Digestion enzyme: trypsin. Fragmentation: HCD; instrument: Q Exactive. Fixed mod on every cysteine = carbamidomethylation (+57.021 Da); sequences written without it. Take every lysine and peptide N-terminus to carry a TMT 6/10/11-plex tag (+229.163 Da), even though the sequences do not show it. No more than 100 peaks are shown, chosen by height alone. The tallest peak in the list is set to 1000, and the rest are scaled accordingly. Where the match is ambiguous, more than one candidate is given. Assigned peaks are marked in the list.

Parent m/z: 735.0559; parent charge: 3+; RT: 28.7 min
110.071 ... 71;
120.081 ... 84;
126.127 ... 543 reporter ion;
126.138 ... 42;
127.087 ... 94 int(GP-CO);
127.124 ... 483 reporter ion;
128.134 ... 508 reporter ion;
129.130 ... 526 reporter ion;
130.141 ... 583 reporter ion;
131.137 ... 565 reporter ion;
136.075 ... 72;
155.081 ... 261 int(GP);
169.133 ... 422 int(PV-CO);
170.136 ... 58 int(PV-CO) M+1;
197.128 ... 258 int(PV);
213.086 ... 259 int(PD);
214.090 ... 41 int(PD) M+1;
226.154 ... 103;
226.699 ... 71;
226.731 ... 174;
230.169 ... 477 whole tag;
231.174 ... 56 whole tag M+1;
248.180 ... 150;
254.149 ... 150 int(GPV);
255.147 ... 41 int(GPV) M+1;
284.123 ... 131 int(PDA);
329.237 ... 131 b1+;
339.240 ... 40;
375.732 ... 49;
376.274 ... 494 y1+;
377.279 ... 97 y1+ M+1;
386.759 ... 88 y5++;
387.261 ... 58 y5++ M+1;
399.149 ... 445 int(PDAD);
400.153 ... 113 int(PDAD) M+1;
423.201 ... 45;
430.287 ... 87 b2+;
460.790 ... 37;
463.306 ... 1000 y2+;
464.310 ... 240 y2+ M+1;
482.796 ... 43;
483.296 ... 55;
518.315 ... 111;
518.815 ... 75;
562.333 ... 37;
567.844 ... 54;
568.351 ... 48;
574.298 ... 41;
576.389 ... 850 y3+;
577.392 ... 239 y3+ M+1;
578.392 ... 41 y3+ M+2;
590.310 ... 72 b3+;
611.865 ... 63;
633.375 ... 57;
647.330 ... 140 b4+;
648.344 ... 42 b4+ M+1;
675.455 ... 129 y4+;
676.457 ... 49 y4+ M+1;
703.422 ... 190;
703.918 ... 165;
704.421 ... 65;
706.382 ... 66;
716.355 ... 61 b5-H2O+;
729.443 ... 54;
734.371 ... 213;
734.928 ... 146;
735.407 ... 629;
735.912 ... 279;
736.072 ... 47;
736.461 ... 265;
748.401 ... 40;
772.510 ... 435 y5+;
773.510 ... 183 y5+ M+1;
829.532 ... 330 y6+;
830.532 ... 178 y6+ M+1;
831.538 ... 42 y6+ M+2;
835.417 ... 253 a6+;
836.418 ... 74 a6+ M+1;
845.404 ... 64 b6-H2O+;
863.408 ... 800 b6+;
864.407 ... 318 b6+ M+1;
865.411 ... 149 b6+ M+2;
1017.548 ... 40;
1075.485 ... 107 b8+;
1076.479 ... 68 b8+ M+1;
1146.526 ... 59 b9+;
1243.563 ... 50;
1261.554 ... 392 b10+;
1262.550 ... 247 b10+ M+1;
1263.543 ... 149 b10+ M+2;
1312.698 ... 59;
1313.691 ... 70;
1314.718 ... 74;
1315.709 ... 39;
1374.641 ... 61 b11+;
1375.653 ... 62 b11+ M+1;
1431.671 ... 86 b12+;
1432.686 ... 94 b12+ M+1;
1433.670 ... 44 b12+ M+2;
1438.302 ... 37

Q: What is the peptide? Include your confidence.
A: VTCGSEPDADLGPVISK (very strong)

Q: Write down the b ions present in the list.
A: b1, b2, b3, b4, b6, b8, b9, b10, b11 and b12.